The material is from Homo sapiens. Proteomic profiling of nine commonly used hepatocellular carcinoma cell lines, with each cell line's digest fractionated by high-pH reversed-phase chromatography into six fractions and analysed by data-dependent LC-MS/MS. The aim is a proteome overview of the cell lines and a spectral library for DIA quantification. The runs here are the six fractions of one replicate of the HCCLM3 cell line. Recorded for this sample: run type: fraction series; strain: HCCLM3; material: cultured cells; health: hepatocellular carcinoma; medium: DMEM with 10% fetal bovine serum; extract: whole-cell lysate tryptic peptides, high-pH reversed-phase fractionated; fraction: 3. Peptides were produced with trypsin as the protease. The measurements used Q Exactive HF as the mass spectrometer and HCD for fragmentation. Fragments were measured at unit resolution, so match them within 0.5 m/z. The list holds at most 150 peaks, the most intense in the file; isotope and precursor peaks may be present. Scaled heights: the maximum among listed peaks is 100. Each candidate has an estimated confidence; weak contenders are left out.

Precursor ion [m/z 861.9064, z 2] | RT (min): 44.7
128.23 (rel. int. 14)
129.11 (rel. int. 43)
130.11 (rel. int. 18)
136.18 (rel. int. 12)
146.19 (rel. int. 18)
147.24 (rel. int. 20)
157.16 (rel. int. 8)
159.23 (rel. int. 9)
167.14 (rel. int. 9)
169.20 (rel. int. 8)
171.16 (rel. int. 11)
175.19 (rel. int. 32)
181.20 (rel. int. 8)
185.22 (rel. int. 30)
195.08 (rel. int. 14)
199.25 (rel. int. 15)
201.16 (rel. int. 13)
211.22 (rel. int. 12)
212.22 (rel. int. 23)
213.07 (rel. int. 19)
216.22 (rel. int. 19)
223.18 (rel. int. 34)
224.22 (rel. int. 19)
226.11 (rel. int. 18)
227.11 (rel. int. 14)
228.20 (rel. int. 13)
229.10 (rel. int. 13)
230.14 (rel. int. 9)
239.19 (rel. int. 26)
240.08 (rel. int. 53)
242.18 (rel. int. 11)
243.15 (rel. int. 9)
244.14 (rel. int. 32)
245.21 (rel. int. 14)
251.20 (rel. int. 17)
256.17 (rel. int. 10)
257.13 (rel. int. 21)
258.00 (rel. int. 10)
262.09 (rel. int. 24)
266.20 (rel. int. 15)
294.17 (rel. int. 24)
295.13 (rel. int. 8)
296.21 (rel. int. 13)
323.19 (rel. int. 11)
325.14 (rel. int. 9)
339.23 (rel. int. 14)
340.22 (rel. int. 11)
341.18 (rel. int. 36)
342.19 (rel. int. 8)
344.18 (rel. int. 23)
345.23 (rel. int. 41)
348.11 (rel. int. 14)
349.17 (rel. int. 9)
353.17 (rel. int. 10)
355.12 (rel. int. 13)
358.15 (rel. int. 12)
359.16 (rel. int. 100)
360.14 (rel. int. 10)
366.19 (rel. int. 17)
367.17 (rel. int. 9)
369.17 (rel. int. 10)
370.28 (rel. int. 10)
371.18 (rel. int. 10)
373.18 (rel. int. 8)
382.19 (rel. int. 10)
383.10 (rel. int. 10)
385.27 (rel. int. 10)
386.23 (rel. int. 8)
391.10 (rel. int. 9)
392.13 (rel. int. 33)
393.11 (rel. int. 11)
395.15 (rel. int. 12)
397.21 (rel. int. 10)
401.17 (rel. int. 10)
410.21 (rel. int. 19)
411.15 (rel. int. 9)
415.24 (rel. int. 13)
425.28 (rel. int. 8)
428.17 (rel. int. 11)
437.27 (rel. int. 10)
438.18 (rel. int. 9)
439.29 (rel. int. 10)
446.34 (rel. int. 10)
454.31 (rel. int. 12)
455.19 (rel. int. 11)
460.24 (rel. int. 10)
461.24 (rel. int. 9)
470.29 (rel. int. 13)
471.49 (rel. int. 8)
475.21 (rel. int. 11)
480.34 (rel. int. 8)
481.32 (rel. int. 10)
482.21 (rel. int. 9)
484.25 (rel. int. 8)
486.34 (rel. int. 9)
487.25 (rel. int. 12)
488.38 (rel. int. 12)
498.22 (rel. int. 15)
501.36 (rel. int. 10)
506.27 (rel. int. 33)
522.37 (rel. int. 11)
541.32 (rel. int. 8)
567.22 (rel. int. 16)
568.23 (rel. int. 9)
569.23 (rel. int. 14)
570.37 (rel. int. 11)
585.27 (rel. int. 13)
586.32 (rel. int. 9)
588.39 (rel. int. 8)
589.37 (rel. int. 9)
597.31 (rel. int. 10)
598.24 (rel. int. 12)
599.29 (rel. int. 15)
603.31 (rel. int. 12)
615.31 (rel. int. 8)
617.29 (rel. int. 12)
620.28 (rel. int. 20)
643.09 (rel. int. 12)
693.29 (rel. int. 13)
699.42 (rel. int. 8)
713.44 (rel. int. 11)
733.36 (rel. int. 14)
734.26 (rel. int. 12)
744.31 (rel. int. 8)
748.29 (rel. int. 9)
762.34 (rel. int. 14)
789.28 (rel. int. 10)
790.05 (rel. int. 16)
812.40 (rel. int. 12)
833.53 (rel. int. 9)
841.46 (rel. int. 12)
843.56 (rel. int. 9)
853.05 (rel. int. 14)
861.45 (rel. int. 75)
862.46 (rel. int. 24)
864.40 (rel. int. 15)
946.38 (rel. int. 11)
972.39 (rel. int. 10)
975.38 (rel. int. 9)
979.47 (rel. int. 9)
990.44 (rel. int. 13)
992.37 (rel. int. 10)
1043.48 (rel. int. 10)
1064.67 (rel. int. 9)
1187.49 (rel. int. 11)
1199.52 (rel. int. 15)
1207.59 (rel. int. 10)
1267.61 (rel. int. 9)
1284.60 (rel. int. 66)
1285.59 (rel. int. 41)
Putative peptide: QQTSASQQMLNFPDK (confidence 99%)
Monoisotopic mass: 1721.8043 Da | Mass error: -3.5 ppm | Intensity explained: 24% | Species: Homo sapiens | Peptide ends: one end was not made by the enzyme
Peak identities: y1-H2O = 129.11; b2-H2O = 239.19; b2-NH3 = 240.08; y2-H2O = 244.14; b2 = 257.13; y2 = 262.09; b3-NH3 = 341.18; b3 = 358.15; y3 = 359.16; y3 isotope = 360.14; b4-NH3 = 428.17; b5-H2O = 498.22; y4 = 506.27; b6-H2O = 585.27; b6 = 603.31; y5 = 620.28; y6 = 733.36; precursor-H2O++ = 853.05; y7 = 864.40; b9-H2O = 972.39; b9 = 990.44; b11-H2O = 1199.52; y10 = 1207.59